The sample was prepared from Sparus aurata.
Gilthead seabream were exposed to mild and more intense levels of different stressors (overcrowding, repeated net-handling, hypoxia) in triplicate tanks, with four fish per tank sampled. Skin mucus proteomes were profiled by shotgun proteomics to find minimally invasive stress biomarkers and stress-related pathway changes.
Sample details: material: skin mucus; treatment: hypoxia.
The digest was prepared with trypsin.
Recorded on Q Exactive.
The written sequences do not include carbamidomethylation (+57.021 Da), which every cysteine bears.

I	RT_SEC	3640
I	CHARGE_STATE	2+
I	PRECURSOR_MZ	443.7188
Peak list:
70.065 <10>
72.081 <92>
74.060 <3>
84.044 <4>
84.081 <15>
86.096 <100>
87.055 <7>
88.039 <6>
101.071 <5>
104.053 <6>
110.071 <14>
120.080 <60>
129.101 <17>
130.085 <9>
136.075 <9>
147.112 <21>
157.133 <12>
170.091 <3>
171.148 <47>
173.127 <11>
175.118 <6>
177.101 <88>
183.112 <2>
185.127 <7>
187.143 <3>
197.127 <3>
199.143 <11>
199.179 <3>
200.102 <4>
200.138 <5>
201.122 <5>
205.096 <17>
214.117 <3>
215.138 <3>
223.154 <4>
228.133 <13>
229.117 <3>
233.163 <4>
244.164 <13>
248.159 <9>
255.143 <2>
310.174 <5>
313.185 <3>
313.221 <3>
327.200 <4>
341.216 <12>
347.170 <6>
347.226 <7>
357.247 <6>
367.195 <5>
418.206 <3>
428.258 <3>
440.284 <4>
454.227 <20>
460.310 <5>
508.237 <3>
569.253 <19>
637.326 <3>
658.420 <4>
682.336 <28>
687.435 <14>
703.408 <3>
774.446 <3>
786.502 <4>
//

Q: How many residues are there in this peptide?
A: Its length is 8 residues.

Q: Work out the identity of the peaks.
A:
147.112 → y(1)
310.174 → y(2)
367.195 → y(3)
454.227 → y(4)
569.253 → y(5)
682.336 → y(6)
205.096 → b(2)
129.101 → y(1)-H2O
130.085 → y(1)-NH3
177.101 → a(2)
201.122 → internal-LD-CO
229.117 → internal-LD
84.081 → K-NH3 immonium
86.096 → L/I immonium
88.039 → D immonium
120.080 → F immonium
136.075 → Y immonium

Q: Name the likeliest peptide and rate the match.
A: GFLDSGYK (secure, 99%)
Probable co-eluting peptide: VVNLLVTK, 2+, precursor 443.29. Ions: b(2) 199.143, y(2) 248.159, b(3) 313.185, y(3) 347.226, y(4) 460.310, y(6) 687.435, y(7) 786.502